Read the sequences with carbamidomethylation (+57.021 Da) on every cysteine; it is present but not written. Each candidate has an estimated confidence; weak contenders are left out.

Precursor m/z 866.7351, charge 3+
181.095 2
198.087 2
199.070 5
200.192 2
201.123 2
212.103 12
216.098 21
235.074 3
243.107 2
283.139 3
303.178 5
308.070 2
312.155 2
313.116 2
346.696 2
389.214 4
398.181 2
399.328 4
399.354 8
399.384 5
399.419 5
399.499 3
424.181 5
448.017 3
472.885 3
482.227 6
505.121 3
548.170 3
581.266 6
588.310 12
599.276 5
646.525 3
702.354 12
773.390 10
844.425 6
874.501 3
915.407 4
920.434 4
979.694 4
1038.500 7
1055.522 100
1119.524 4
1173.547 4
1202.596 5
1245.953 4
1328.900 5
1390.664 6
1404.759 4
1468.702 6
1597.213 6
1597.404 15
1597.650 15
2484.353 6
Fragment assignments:
198.087  b2-H2O
199.070  b2-NH3
212.103  int NP
216.098  b2
243.107  int QN
283.139  int PNA
313.116  b3-NH3
389.214  y3
398.181  int PNW
424.181  int PDPN
482.227  int PTAPD
581.266  b6-H2O
588.310  y5
599.276  b6
702.354  y6
773.390  y7
844.425  y8
1038.500  y10-NH3
1055.522  y10
1202.596  y11
1390.664  y13
Proposed sequence: NTNPTAPDPNWSTFPNAANAQNQK
P(correct): 90%
Other possibilities: n/a
Modified residues: none; Calculated monoisotopic mass: 2597.1895 Da; Precursor mass error: -2.3 ppm; Share of listed intensity explained: 62%; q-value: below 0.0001; Source protein: Quinolinate phosphoribosyltransferase [decarboxylating] (A0A5K4F3X5); Taxon: Schistosoma mansoni; Order not shown by the fragments: N1-T2, N3-A6, P7-W11, S12-T13, P15-N16, A20-Q21, N22-K24

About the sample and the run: Biological source: Schistosoma mansoni. Sample conditions: material: esophageal fragment of adult worm; time: adult, 45 days after mouse infection. Peptides were generated by digestion with trypsin. The measurements were made on Q Exactive HF.